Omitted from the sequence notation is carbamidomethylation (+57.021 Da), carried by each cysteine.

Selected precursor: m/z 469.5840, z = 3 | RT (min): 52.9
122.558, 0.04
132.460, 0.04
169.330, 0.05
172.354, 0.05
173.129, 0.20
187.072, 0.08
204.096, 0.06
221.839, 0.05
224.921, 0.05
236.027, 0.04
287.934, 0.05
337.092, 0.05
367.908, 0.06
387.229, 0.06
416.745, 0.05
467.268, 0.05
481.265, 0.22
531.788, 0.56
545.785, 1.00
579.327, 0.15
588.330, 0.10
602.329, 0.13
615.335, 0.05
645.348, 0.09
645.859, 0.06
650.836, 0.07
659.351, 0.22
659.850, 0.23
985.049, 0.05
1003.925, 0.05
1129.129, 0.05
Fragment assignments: y2 +NA at 204.096; b7^2 at 416.745; b8^2 +E at 481.265; b9^2 +E at 545.785; b10^2 +L at 602.329; b11^2 +N at 659.351; y2-NH3 at 187.072; b11-NH3^2 at 650.836; a2 at 173.129; b11^2+i at 659.850
Assignment: SITRARFEELNA (90%)
Molecular formula: C60H99N19O20; Theoretical neutral mass: 1405.7314 Da; Mass error: -0.9 ppm; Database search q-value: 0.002; Stretches of unproven order: S1-F7

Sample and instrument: Sample species: Trichoplusia ni. Experimental condition: strain: High Five cells; material: purified recombinant human UBR4/KCMF1/CALM1 complex with copurified insect proteins; extract: HisTrap affinity and size-exclusion purification. The proteins had been digested by Asp-N. Fragmentation was carried out by HCD, with Orbitrap Exploris 480 as the instrument.